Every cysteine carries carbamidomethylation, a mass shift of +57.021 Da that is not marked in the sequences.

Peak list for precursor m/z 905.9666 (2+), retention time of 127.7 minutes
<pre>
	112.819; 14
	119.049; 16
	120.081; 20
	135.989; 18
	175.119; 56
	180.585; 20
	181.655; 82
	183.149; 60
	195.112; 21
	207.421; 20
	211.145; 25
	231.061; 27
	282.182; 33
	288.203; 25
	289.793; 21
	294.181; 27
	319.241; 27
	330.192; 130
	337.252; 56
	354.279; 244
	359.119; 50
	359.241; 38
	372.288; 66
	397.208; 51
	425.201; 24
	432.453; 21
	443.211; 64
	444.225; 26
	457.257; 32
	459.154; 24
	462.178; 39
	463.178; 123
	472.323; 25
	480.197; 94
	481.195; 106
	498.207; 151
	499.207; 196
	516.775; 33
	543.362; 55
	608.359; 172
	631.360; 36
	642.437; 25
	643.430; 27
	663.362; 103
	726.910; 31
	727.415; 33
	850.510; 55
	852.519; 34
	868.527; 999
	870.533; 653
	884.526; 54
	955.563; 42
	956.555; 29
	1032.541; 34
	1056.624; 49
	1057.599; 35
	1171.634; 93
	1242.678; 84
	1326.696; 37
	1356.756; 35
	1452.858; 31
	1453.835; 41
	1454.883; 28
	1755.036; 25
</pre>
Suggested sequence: DDQPLADTANQVALAIR
Estimated confidence: 0.90
Molecular formula: C76H127N23O28
Monoisotopic mass: 1809.9221 Da
Intensity explained: 14%
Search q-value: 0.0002
From protein: 5-methyltetrahydropteroyltriglutamate--homocysteine methyltransferase (metE, P9WK07)
Ions assigned: 1171.63 [y11+] | 1242.68 [y12+] | 175.12 [y1+] | 543.36 [y5+] | 884.53 [y8+] | 359.12 [b3+] | 1056.62 [y10+] | 955.56 [y9+] | 359.24 [y3+] | 727.42 [y14++ isotope] | 726.91 [y14++] | 231.06 [b2+] | 288.20 [y2+] | 642.44 [y6+] | 472.32 [y4+]

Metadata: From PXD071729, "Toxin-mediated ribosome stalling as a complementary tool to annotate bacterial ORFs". Biological source: Mycobacterium tuberculosis H37Rv. enzyme=trypsin. Acquired on Orbitrap Eclipse.